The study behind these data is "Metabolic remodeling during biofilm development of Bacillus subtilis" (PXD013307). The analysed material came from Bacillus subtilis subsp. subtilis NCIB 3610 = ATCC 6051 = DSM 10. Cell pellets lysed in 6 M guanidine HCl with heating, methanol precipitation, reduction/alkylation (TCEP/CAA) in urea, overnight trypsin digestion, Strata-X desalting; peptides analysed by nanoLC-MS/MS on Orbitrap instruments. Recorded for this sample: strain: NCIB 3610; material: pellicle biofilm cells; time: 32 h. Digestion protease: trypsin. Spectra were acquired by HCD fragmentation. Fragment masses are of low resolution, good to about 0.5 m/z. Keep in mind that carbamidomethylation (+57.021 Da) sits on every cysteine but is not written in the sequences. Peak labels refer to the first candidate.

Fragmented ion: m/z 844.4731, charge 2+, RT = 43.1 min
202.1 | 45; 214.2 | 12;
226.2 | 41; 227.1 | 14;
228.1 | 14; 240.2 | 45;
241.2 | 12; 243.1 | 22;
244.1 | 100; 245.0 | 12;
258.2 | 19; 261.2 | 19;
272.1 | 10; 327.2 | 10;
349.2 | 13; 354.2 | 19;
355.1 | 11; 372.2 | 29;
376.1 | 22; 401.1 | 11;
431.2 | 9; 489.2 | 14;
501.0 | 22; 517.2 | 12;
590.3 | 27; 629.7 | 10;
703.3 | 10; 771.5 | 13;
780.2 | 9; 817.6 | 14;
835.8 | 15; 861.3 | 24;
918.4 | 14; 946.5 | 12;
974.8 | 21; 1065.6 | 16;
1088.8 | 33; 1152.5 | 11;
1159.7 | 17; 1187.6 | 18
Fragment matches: 372.2 y3 +KPK | 501.0 y4 +E | 272.1 b2 +RD | 861.3 b7 | 1187.6 b10 +LNV | 771.5 b13²⁺ +EKP | 226.2 y2-H2O | 354.2 y3-H2O | 244.1 y2 or a2 | 835.8 precursor-H2O²⁺
First choice: RDLFETVLNVEKPK
Assignment confidence: confident, 99%
Mods: none
Calculated mass: 1686.9305 Da
Precursor error: +0.7 ppm
Matched intensity: 36%
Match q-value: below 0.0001
Protein: Glucose-6-phosphate isomerase (pgi, P80860)
Residues: 322-335
Observed mass: 1686.932 Da